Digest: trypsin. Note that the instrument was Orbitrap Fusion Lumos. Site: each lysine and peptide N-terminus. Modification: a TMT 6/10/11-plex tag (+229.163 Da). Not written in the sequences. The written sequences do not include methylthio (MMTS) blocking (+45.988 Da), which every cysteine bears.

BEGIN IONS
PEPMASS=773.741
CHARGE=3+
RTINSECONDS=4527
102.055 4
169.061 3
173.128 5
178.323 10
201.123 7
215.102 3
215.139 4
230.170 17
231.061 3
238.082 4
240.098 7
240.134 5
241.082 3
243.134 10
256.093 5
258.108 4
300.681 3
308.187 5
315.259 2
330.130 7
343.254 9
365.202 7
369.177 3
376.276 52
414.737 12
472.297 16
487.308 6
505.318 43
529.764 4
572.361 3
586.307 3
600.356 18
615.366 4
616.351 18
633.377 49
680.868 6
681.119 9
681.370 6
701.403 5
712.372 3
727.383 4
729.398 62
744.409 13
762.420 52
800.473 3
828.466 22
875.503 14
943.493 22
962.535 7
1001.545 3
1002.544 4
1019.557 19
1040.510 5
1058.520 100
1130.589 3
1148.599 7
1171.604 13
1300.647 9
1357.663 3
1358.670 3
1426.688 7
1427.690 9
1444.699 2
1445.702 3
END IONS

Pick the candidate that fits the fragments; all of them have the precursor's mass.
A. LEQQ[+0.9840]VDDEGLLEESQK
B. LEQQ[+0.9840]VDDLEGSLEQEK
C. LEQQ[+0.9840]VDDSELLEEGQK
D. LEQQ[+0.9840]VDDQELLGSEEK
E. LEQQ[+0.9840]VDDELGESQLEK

B

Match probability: 0.99
Ions assigned: {"1058.520": "b7", "729.398": "b4", "376.276": "y1", "762.420": "y4", "633.377": "y3", "505.318": "y2", "828.466": "b5", "943.493": "b6", "1019.557": "y7", "616.351": "y3-NH3", "600.356": "b3", "230.170": "whole tag", "472.297": "b2", "875.503": "y5", "1171.604": "b8", "744.409": "y4-H2O", "243.134": "int LE", "343.254": "b1", "1300.647": "b9", "1427.690": "b11-H2O isotope", "330.130": "int VDD", "240.098": "int EQ-H2O", "1426.688": "b11-H2O", "962.535": "y6", "1148.599": "y8", "201.123": "int SL", "487.308": "y2-H2O", "308.187": "y3-H2O++", "701.403": "a4", "173.128": "int SL-CO", "1040.510": "b7-H2O", "102.055": "immonium E", "615.366": "y3-H2O", "258.108": "int EQ", "215.139": "int LE-CO", "1002.544": "y7-H2O isotope", "1001.545": "y7-H2O", "1445.702": "b11 isotope", "231.061": "int DD", "1358.670": "b10 isotope", "215.102": "int VD", "712.372": "b4-NH3", "1130.589": "y8-H2O", "1357.663": "b10", "572.361": "a3", "800.473": "a5", "315.259": "a1", "1444.699": "b11"}